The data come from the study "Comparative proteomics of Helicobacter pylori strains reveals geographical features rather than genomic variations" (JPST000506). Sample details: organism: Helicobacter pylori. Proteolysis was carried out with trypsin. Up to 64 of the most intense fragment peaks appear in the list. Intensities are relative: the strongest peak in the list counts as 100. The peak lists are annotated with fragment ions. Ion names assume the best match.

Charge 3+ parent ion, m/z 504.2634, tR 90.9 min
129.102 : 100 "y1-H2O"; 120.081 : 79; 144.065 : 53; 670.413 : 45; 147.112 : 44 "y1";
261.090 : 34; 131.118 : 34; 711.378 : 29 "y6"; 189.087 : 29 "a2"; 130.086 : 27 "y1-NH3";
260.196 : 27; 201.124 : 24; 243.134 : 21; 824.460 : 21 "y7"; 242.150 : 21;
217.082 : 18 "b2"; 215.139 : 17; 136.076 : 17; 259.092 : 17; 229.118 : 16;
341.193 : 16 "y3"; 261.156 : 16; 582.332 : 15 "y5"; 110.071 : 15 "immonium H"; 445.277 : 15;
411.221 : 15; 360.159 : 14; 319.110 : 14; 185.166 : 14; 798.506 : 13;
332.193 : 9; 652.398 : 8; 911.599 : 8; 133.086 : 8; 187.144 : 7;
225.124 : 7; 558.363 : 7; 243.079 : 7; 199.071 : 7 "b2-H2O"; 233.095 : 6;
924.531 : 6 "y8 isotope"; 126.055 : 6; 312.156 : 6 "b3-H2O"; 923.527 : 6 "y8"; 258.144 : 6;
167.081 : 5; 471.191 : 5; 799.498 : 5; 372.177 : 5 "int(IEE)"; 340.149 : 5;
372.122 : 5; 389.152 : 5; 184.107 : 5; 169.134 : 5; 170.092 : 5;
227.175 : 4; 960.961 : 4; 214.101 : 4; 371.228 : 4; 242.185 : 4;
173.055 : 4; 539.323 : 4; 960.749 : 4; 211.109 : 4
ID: DTIEEVIELQGHK
Reliability: 0.99
PTMs: none
Elemental formula: C65H107N17O24
Precursor error: +0.6 ppm
Bond coverage: 7 of 12
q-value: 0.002
From protein: tRNA modification GTPase MnmE (mnmE, A0A7K1NZN0)
Measured neutral mass: 1509.768 Da
Stretches of unproven order: D1-T2, I3-E5, L9-Q10, G11-H12